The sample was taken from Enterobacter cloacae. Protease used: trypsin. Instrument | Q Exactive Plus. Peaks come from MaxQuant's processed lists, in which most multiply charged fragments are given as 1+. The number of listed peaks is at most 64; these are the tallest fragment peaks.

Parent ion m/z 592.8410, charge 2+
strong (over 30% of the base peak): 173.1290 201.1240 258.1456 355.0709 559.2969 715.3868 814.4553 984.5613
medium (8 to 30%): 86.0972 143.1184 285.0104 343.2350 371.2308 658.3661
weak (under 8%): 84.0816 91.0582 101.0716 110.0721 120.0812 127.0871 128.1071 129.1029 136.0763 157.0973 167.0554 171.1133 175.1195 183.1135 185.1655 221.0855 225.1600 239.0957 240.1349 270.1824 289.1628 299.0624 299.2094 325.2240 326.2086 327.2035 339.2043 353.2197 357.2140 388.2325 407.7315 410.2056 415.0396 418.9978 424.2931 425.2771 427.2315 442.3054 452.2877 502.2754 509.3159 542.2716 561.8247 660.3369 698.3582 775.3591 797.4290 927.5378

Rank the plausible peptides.
* TVGIVGVGNVGGR (prob. 0.99)

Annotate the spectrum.
86.10,L/I immonium
129.10,int VG-CO
143.12,int GI-CO
157.10,int VG
171.11,int GI
173.13,a2
175.12,y1
183.11,b2-H2O
201.12,b2
240.13,b3-H2O
258.15,b3
270.18,int VGI
289.16,y3
327.20,int GIVG
343.24,a4
353.22,b4-H2O
371.23,b4
388.23,y4
407.73,y9++
452.29,b5-H2O
502.28,y5
542.27,y6-NH3
559.30,y6
658.37,y7
698.36,y8-NH3
715.39,y8
797.43,y9-NH3
814.46,y9
927.54,y10
984.56,y11

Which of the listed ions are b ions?
b2, b3 and b4.